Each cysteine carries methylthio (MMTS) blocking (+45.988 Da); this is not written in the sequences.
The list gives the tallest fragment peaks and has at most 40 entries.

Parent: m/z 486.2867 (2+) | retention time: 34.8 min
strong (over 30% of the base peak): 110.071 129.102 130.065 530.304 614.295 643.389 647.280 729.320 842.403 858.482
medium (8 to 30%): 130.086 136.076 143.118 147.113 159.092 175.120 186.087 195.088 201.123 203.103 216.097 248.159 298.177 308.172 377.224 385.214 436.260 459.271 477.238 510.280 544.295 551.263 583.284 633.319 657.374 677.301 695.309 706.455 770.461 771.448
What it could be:
- ISQLAAVNR (confidence 0.99)
Calculated mass: 970.5560 Da
Mass error: +2.9 ppm
Matched intensity: 20%
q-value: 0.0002
Precursor neutral mass: 970.559 Da
Order not shown by the fragments: A6-N8
Interpreted peaks:
175.120  y(1)
459.271  y(4)
530.304  y(5)
643.389  y(6)
771.448  y(7)
858.482  y(8)
201.123  b(2)

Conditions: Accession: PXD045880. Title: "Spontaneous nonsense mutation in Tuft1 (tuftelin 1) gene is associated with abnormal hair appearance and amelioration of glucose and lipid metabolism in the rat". Species of origin: Rattus norvegicus. enzyme=trypsin. Fragment spectra were generated by HCD and measured on Orbitrap Exploris 480.